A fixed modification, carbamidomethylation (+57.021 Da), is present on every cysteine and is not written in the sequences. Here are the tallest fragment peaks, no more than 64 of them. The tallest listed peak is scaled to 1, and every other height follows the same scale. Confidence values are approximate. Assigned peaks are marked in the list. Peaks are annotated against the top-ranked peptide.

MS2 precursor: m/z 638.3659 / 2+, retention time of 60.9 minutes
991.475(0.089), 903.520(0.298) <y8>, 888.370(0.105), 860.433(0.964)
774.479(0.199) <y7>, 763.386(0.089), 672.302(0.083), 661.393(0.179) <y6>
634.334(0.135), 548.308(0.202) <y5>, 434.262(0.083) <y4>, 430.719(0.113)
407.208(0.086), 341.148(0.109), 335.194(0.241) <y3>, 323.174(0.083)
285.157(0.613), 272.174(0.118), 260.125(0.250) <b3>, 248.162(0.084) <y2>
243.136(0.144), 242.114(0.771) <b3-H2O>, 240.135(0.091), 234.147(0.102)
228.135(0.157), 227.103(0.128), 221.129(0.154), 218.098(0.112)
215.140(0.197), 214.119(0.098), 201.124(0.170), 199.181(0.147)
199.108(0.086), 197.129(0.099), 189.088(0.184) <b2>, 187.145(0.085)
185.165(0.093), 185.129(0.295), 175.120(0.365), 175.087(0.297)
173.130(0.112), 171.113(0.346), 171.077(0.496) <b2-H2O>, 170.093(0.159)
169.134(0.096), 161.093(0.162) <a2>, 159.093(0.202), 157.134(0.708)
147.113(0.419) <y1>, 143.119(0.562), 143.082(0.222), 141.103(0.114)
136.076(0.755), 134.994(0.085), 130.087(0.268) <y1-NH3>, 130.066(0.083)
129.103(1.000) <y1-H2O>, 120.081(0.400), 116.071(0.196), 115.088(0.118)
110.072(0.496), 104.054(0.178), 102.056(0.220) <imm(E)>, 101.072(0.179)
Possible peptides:
1) STAIELINVSTK (99%)
Mods: none; Error: +7.1 ppm; Bonds covered: 10 of 11; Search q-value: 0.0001; Protein's organism: Kuenenia stuttgartiensis; Precursor neutral mass: 1274.717 Da; Stretches of unproven order: S1-T2
Probable co-eluting peptide: GLNMPENITMR (2+, m/z 638.32): 171.113 -> b2, 175.120 -> y1, 285.157 -> b3, 407.208 -> y3, 634.334 -> y5, 860.433 -> y7, 991.475 -> y8

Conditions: The study's record names Candidatus Kuenenia stuttgartensis and Candidatus Brocadia sapporoensis. The sample: material: enrichment culture biomass. The protease here was trypsin. The fragmentation method was HCD, and the measurements were made on Q Exactive.